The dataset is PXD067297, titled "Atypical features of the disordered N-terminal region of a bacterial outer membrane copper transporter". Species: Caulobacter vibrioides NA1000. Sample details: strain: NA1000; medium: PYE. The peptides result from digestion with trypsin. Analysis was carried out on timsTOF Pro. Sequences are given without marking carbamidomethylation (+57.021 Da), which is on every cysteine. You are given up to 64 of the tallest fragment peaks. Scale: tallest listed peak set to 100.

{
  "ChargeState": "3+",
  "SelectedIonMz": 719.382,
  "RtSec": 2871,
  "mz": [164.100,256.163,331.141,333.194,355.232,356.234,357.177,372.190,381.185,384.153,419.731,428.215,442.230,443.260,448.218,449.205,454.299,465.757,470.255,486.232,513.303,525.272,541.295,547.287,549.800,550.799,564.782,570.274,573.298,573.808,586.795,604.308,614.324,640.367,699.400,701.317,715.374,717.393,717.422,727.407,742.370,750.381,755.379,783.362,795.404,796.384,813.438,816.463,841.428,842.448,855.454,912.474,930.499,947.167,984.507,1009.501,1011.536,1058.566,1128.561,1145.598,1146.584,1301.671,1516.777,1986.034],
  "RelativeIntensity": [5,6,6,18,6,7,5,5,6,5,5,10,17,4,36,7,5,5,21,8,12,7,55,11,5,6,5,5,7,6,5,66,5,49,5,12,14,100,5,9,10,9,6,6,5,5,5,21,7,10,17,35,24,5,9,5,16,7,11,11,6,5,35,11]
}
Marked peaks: 333.194 is y2, 357.177 is b4, 372.190 is int. VSQG, 428.215 is b5, 448.218 is y3, 465.757 is y8++, 513.303 is a6, 541.295 is b6, 547.287 is y4, 564.782 is y10-NH3++, 573.298 is y10++, 604.308 is y5, 614.324 is y11-NH3++, 640.367 is b7, 699.400 is a8, 715.374 is y13++, 717.393 is y6, 727.407 is b8, 750.381 is y14-NH3++, 816.463 is y7, 855.454 is b9, 912.474 is b10, 930.499 is y8, 984.507 is y19-H2O++, 1011.536 is b11, 1058.566 is y9, 1128.561 is y10-NH3, 1145.598 is y10, 1301.671 is y12, 1516.777 is y14, 1986.034 is y19
First choice: AVADALVSQGVSQNVLGVDWK
Assignment confidence: confident
Alternative assignments: none
Modified residues: none; Molecular formula: C95H154N26O31; Monoisotopic mass: 2155.1273 Da; Protein match: Outer membrane protein (CCNA_03609, A0A0H3CCM9); Protein positions: 354-374